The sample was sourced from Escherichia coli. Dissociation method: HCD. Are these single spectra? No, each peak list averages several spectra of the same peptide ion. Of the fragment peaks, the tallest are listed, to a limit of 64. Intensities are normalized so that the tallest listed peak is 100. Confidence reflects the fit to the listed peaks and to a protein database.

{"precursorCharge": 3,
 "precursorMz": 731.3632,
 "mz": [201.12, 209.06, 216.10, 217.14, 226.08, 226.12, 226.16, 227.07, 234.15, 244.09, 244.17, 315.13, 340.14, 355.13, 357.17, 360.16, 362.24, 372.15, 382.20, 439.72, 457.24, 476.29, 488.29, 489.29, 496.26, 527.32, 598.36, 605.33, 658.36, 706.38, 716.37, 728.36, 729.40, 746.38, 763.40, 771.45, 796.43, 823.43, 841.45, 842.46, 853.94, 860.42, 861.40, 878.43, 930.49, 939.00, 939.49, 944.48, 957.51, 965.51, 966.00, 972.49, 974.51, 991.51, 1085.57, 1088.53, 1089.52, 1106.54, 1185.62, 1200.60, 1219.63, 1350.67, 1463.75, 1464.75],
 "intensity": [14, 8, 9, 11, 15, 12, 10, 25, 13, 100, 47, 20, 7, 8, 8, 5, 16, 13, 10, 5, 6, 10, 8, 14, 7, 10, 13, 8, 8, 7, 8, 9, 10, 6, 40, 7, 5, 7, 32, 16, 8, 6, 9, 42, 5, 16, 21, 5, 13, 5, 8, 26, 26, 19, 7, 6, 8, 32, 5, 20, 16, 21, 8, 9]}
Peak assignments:
234.15  y2
362.24  y3
476.29  y4
605.33  y5
706.38  y6
763.40  y7
382.20  y7^2
878.43  y8
439.72  y8^2
991.51  y9
496.26  y9^2
1106.54  y10
1219.63  y11
1350.67  y12
1463.75  y13
796.43  y14^2
853.94  y15^2
939.00  y17^2
974.51  y18^2
746.38  y7-17
860.42  y8-18
861.40  y8-17
1088.53  y10-18
1089.52  y10-17
930.49  y17-17^2
965.51  y18-18^2
966.00  y18-17^2
227.07  b2-18
355.13  b4-18
216.10  EN-28 internal
226.08  EN-18 internal
244.09  EN internal
357.17  AGID internal
360.16  MID internal
939.49  y17^2 iso1
1464.75  y13 iso1
What it could be:
1. DQ(deam)AGIDKIMIDLDGTENKSK 99%
Cleavages seen: 16 of 19
From protein: Enolase (eno, P0A6P9)
Species: Escherichia coli